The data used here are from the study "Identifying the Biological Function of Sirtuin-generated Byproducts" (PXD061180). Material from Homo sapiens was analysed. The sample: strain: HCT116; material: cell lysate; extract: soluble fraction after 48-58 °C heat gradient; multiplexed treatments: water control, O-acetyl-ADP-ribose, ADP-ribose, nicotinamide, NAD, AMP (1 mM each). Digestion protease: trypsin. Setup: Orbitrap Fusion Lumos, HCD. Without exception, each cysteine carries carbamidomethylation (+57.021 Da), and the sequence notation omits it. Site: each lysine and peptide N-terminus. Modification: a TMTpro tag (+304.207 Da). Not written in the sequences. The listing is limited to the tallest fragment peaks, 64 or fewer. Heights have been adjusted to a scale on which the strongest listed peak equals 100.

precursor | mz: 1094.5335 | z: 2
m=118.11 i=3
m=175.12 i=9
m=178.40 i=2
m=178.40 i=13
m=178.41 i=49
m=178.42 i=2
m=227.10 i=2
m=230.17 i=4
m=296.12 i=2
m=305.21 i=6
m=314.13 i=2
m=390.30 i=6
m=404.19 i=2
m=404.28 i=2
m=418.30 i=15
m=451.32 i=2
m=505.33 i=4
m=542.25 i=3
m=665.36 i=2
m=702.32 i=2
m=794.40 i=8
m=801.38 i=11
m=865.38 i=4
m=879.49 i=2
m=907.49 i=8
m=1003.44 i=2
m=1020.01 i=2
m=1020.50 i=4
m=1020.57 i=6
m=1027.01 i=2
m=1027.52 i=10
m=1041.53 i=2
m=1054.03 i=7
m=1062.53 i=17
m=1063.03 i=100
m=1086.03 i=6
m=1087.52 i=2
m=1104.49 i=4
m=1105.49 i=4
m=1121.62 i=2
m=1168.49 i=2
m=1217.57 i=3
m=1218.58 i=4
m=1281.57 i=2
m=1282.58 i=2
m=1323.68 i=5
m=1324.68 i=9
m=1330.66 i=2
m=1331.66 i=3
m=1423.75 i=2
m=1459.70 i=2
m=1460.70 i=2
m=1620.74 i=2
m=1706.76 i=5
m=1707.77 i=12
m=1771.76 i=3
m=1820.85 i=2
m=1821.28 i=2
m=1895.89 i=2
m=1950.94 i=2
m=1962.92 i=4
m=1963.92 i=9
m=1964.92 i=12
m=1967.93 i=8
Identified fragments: 175.12 (y1) | 404.19 (y3) | 865.38 (y7) | 1168.49 (y10) | 1281.57 (y11) | 418.30 (b1) | 505.33 (b2) | 665.36 (b3) | 794.40 (b4) | 907.49 (b5) | 1020.57 (b6) | 1121.62 (b7) | 1323.68 (b9) | 702.32 (y6-CH4SO) | 801.38 (y7-CH4SO) | 1003.44 (y9-CH4SO) | 1104.49 (y10-CH4SO) | 1217.57 (y11-CH4SO) | 1330.66 (y12-CH4SO) | 1459.70 (y13-CH4SO) | 1706.76 (y15-CH4SO) | 390.30 (a1) | 879.49 (a5) | 1062.53 (precursor-CH4SO²⁺) | 1086.03 (precursor-NH3²⁺) | 305.21 (cleaved tag) | 1105.49 (y10-CH4SO iso1) | 1218.58 (y11-CH4SO iso1) | 1282.58 (y11 iso1) | 1331.66 (y12-CH4SO iso1) | 1460.70 (y13-CH4SO iso1)
Peptide: ISCELLTSDVSQM[+15.9949]NDR
Match confidence: almost certain, 99%
Mods: oxidation on M13 | Molecular formula: C82[13C]7H151N23[15N]2O34S2 | Calculated monoisotopic mass: 2187.0472 Da | Precursor mass error: +2.4 ppm | Intensity explained: 35% | Bond coverage: 10 of 15 | Protein match: Serine/threonine-protein phosphatase 6 regulatory subunit 3 (PPP6R3, Q5H9R7) | Residues: 80-95 | Neutral mass: 2187.052 Da | Residues the ladder does not order: S8-D9, V10-M13, N14-D15